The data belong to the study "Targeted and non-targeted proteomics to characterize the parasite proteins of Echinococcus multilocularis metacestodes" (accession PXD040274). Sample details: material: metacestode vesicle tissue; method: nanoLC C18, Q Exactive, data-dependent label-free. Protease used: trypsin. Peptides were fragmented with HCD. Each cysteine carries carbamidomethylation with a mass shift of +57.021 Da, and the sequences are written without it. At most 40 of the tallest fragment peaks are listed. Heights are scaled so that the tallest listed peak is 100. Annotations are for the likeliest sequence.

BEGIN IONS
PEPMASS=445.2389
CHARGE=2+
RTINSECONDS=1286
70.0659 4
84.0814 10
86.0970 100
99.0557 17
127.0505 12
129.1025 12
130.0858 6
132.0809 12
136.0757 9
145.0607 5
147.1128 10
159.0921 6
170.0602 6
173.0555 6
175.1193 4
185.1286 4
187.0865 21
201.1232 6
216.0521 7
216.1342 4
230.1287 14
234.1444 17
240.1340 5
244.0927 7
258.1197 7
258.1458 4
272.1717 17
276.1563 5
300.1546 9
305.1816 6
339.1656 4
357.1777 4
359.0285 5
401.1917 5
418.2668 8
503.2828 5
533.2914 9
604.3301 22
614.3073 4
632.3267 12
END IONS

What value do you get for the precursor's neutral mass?
888.463 Da, found by subtracting 1.00728 from the m/z and multiplying the difference by 2.

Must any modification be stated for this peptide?
No modification to report.

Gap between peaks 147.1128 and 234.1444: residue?
Delta = 87.0316; match: serine (S) (residue mass 87.0320).

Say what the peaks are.
y1 +K 147.1128
y2 +S 234.1444
y3 +A 305.1816
y4 +L 418.2668
y5 +D 533.2914
y6 +A 604.3301
b2 +GD 173.0555
b4 +IA 357.1777
y1-H2O 129.1025
y1-NH3 130.0858
y2-H2O 216.1342
y4-NH3++ 201.1232
b4-H2O 339.1656
a2 145.0607
a3 258.1458
internal-IA 185.1286
internal-DIA 300.1546
imm K-NH3 84.0814
imm L/I 86.0970

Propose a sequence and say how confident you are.
1) GDIADLASK: 0.90

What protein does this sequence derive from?
Aconitate hydratase, mitochondrial (EmuJ_000158800, A0A087VZY6), residues 309 to 317.

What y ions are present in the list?
y1, y2, y3, y4, y5 and y6.